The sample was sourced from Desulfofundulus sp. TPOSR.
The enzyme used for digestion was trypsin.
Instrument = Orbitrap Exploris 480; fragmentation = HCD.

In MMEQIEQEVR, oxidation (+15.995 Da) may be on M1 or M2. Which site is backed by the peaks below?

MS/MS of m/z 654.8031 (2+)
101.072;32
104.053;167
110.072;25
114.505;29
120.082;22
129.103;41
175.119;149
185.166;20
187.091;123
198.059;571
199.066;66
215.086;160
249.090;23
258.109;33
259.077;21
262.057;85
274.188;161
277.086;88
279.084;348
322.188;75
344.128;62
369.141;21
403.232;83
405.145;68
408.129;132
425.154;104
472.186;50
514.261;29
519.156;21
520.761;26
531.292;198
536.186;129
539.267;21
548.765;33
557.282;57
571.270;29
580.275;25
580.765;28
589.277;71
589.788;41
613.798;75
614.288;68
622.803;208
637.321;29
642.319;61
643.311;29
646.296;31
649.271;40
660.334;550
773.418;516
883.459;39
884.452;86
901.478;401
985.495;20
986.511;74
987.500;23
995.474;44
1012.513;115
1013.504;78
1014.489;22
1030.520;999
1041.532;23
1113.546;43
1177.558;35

It sits on M2: MM(ox)EQIEQEVR. Supporting ion data: y9 2+ at 589.277 and y9 at 1177.558. Fit: M2, not M1.

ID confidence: firm, 98%
Annotation:
mz,ion
101.072,immonium Q
104.053,immonium M
175.119,y1
215.086,b2-CH4SO
249.090,int(M(ox)E-CO)
258.109,int(EQ)
259.077,int(M(ox)E-H2O)
274.188,y2
277.086,int(M(ox)E)
279.084,b2
344.128,b3-CH4SO
403.232,y3
405.145,int(M(ox)EQ)
408.129,b3
472.186,b4-CH4SO
514.261,y4-NH3
519.156,b4-NH3
531.292,y4
536.186,b4
557.282,y9-CH4SO 2+
580.275,y9-H2O 2+
580.765,y9-NH3 2+
589.277,y9 2+
622.803,parent-CH4SO 2+
642.319,y5-H2O
643.311,y5-NH3
649.271,b5
660.334,y5
773.418,y6
883.459,y7-H2O
884.452,y7-NH3
901.478,y7
1012.513,y8-H2O
1030.520,y8
1177.558,y9